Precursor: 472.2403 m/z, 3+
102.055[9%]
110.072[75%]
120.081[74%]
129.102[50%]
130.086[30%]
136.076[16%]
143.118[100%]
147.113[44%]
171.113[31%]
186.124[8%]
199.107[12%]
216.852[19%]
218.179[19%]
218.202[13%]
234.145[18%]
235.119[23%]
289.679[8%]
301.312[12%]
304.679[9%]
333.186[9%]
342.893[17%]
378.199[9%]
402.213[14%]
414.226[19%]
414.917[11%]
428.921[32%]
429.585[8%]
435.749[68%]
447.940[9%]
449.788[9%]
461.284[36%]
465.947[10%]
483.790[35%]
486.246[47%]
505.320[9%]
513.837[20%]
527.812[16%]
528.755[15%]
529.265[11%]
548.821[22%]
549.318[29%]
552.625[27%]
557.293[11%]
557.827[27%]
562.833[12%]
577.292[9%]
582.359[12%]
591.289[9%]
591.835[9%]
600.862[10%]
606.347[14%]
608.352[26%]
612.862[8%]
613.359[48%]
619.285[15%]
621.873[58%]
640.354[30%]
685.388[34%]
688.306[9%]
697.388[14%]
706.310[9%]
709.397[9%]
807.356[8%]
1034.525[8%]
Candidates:
1. ARDEFSTFGTRK | 0.90
Theoretical neutral mass: 1413.7001 Da
Intensity explained: 23%
Stretches of unproven order: A1-F5, G9-R11
Labelled peaks:
102.055[9%] immonium E
110.072[75%] unknown
120.081[74%] immonium F
129.102[50%] y1-H2O
130.086[30%] y1-NH3
136.076[16%] unknown
143.118[100%] unknown
147.113[44%] y1
171.113[31%] unknown
186.124[8%] unknown
199.107[12%] unknown
216.852[19%] unknown
218.179[19%] unknown
218.202[13%] unknown
234.145[18%] unknown
235.119[23%] unknown
289.679[8%] unknown
301.312[12%] unknown
304.679[9%] y5++
333.186[9%] unknown
342.893[17%] unknown
378.199[9%] unknown
402.213[14%] unknown
414.226[19%] unknown
414.917[11%] unknown
428.921[32%] unknown
429.585[8%] unknown
435.749[68%] unknown
447.940[9%] unknown
449.788[9%] unknown
461.284[36%] y4
465.947[10%] unknown
483.790[35%] unknown
486.246[47%] unknown
505.320[9%] unknown
513.837[20%] unknown
527.812[16%] unknown
528.755[15%] unknown
529.265[11%] unknown
548.821[22%] unknown
549.318[29%] unknown
552.625[27%] unknown
557.293[11%] unknown
557.827[27%] unknown
562.833[12%] unknown
577.292[9%] unknown
582.359[12%] unknown
591.289[9%] a5
591.835[9%] unknown
600.862[10%] unknown
606.347[14%] unknown
608.352[26%] y5
612.862[8%] unknown
613.359[48%] unknown
619.285[15%] b5
621.873[58%] unknown
640.354[30%] unknown
685.388[34%] unknown
688.306[9%] b6-H2O
697.388[14%] unknown
706.310[9%] b6
709.397[9%] y6
807.356[8%] b7
1034.525[8%] unknown

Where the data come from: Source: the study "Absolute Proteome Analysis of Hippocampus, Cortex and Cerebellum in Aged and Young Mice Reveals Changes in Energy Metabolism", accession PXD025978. Sampled organism(s): Mus musculus. The sample: strain: C57BL/10J; extract: SDS lysate, MED FASP LysC and trypsin digest. Digest: trypsin. MS instrument: Q Exactive HF | fragmentation: HCD.